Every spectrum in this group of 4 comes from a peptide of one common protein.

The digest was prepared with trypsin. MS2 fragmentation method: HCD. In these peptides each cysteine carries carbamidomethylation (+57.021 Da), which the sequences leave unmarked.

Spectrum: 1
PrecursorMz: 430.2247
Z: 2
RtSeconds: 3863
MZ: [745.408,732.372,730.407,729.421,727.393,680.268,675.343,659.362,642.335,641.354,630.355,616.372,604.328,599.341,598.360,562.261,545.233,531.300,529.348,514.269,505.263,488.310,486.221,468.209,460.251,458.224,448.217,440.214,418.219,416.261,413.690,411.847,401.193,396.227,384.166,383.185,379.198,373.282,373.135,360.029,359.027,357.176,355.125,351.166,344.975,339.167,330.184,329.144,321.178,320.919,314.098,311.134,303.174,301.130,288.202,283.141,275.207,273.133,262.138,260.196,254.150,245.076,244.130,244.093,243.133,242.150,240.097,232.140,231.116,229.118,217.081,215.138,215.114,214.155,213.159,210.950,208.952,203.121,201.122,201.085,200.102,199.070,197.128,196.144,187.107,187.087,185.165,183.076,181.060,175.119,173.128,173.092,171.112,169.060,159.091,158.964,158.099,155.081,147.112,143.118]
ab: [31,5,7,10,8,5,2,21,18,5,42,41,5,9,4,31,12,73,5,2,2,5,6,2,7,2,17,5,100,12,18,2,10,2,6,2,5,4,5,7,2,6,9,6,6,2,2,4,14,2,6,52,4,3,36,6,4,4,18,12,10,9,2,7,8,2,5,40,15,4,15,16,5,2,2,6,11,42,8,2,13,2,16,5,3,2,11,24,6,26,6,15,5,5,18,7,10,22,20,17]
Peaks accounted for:
y1 +R 175.12
y2 +G 232.14
y3 +W 418.22
y4 +I 531.30
y5 +Q 659.36
y5^2+ 330.18
b2 +EA 201.09
b3 +Q 329.14
y2-NH3 215.11
y3-NH3 401.19
y5-NH3 642.34
b2-H2O 183.08
b3-H2O 311.13
a2 173.09
W immonium 159.09
Sequences that fit:
#1 EAQIWGR: very high, 99%

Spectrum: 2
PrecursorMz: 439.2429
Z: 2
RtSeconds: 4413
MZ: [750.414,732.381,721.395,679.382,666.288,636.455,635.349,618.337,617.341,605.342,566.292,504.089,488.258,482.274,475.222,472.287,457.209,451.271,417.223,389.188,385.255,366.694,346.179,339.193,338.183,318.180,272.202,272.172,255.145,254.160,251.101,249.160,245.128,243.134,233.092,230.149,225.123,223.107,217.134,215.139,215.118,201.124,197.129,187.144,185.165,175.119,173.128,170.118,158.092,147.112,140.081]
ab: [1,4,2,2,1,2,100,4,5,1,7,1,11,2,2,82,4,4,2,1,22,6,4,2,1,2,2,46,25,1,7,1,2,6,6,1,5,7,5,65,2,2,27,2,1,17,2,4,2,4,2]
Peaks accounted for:
y1 +R 175.12
y2 +P 272.17
y3 +I 385.26
y4 +S 472.29
y5 +Y 635.35
y5^2+ 318.18
b2 +EI 243.13
y1-NH3 158.09
y2-H2O 254.16
y2-NH3 255.15
y5-H2O 617.34
b2-H2O 225.12
b4-H2O 475.22
a2 215.14
internal-SI-CO 173.13
internal-SI 201.12
internal-YS-CO 223.11
internal-YS-H2O 233.09
internal-YS 251.10
Sequences that fit:
#1 EIYSIPR: very high, 99%

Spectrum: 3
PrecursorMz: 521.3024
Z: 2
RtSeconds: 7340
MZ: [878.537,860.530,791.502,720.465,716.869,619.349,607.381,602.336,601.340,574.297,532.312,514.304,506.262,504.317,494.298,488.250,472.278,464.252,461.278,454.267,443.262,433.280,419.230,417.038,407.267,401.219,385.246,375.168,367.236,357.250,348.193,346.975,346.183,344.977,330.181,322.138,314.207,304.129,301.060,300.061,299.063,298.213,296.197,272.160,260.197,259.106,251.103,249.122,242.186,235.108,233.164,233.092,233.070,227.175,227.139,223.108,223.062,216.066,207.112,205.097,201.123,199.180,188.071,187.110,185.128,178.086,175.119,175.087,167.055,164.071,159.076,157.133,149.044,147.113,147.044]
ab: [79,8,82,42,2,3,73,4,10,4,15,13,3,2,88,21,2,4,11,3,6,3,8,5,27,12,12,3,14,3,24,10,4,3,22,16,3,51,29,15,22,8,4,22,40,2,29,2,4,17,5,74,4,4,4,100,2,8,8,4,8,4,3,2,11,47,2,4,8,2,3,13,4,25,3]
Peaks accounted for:
y1 +K 147.11
y2 +L 260.20
y3 +F 407.27
y4 +S 494.30
y5 +I 607.38
y6 +L 720.47
y7 +A 791.50
y8 +S 878.54
b2 +YS 251.10
b3 +A 322.14
y2-H2O 242.19
y8-H2O 860.53
b2-H2O 233.09
b3-H2O 304.13
a2 223.11
internal-AL-CO 157.13
internal-SA 159.08
internal-AL 185.13
internal-LI-CO 199.18
internal-IS 201.12
internal-SF-CO 207.11
internal-LI 227.18
internal-SF 235.11
internal-SAL 272.16
internal-LIS-H2O 296.20
internal-ALI 298.21
internal-LIS 314.21
internal-ISF-H2O 330.18
internal-ISF 348.19
internal-SALI 385.25
internal-LISF 461.28
Sequences that fit:
#1 YSALISFLK: very high, 99%

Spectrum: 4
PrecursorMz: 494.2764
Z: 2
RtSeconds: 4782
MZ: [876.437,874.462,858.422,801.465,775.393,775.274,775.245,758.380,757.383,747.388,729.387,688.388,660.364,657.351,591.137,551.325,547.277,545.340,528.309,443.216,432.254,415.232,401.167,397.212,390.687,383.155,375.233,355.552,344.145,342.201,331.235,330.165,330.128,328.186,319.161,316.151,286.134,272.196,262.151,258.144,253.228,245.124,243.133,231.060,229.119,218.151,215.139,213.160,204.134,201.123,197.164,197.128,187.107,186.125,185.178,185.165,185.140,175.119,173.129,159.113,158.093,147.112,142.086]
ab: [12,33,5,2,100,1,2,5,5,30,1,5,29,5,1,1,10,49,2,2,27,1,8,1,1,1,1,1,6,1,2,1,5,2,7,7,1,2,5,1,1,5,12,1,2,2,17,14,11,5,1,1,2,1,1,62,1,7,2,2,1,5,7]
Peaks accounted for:
y1 +R 175.12
y2 +S 262.15
y3 +I 375.23
y4 +G 432.25
y5 +L 545.34
y6 +D 660.36
y7 +D 775.39
y8 +V 874.46
b2 +IV 213.16
b3 +D 328.19
b4 +D 443.22
y1-NH3 158.09
y2-NH3 245.12
y4-NH3 415.23
y5-NH3 528.31
y7-H2O 757.38
a2 185.17
internal-IS-CO 173.13
internal-IS 201.12
internal-DL 229.12
internal-DD 231.06
internal-GIS 258.14
internal-VDD 330.13
internal-DDL 344.15
internal-DDLG 401.17
Sequences that fit:
#1 IVDDLGISR: very high, 99%

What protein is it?
PilZ domain-containing protein (B9G79_09115, A0A1Z3N8B6, Bdellovibrio bacteriovorus).

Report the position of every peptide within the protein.
EAQIWGR (32-38), YSALISFLK (84-92), EIYSIPR (112-118), IVDDLGISR (119-127).

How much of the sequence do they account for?
32 of 227 residues, which is 14%.